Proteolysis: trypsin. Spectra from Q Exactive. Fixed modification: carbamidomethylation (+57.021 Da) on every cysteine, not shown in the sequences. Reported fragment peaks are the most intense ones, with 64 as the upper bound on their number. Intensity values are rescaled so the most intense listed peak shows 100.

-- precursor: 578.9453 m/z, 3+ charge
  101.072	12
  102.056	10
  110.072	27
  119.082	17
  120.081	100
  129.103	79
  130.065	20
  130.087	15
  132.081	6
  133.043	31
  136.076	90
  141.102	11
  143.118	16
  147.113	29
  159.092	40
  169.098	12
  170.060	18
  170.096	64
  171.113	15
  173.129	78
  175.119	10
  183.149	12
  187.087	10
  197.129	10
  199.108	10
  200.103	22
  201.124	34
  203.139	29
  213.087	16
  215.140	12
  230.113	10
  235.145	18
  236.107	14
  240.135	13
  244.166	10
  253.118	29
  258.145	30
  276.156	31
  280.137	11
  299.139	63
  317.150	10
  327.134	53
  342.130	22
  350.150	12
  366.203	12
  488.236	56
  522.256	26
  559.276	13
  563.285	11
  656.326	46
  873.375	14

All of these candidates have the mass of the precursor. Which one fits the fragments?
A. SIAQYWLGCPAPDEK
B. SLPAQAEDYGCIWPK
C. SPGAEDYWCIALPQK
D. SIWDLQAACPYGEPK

The answer is A. Counting the matched b and y ions gives 9 for A, 3 for B, 1 for C and 3 for D.

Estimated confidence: confident
Fragment matches: 101.072 [Imm-Q], 102.056 [Imm-E], 129.103 [y1-H2O], 130.087 [y1-NH3], 133.043 [Imm-C(cam)], 136.076 [Imm-Y], 147.113 [y1], 159.092 [Imm-W], 173.129 [a2], 187.087 [y3-H2O^2], 201.124 [b2], 236.107 [y4-NH3^2], 244.166 [a3], 258.145 [y2-H2O], 276.156 [y2], 280.137 [y5^2], 342.130 [int PDE], 488.236 [y4], 559.276 [y5], 563.285 [b5], 656.326 [y6], 873.375 [y8]